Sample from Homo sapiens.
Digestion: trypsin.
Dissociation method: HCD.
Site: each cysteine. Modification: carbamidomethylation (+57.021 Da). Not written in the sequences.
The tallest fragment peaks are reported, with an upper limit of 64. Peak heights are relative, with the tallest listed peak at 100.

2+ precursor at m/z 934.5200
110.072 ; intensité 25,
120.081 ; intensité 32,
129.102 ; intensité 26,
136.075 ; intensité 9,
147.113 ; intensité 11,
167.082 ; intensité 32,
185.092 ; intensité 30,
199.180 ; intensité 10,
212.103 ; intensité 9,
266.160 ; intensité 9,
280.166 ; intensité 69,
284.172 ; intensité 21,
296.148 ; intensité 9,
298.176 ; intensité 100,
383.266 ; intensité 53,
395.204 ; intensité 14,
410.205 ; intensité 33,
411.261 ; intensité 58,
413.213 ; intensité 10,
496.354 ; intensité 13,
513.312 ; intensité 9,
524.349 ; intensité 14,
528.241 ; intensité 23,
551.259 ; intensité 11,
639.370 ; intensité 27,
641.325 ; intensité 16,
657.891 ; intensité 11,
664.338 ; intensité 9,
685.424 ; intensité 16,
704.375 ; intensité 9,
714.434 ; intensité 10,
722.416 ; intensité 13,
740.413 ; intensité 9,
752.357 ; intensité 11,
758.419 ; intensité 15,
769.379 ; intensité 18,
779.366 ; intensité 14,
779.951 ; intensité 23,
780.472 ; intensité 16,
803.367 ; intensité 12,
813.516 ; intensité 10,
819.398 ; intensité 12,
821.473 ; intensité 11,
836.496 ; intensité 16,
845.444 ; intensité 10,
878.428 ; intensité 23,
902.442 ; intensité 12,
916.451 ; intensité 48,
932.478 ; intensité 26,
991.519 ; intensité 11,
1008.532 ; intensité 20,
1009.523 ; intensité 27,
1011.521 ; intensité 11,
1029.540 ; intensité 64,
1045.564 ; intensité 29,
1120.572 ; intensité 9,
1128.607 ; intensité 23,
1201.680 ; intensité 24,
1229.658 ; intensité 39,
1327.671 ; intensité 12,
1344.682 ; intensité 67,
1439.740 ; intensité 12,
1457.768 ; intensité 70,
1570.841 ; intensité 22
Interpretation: PSLILDTVLFQIDEHK
Probability: 90%
Explained intensity: 68%
Bonds covered: 14 of 15
Species: Homo sapiens
Observed mass: 1867.025 Da
Order not fixed by the main ion series: P1-S2
What each peak is: H immonium at 110.072; F immonium at 120.081; y1-H2O at 129.102; y1 at 147.113; b2-H2O at 167.082; b2 at 185.092; y2-H2O at 266.160; b3-H2O at 280.166; y2 at 284.172; b3 at 298.176; a4 at 383.266; y3-H2O at 395.204; b4 at 411.261; y3 at 413.213; b5 at 524.349; y4 at 528.241; b6 at 639.370; y5 at 641.325; y11-NH3^2 at 664.338; b7-H2O at 722.416; b7 at 740.413; y6-NH3 at 752.357; y6 at 769.379; b8-H2O at 821.473; y7 at 916.451; y8-H2O at 1011.521; y8 at 1029.540; y9 at 1128.607; y10 at 1229.658; y11 at 1344.682; y12-H2O at 1439.740; y12 at 1457.768; y13 at 1570.841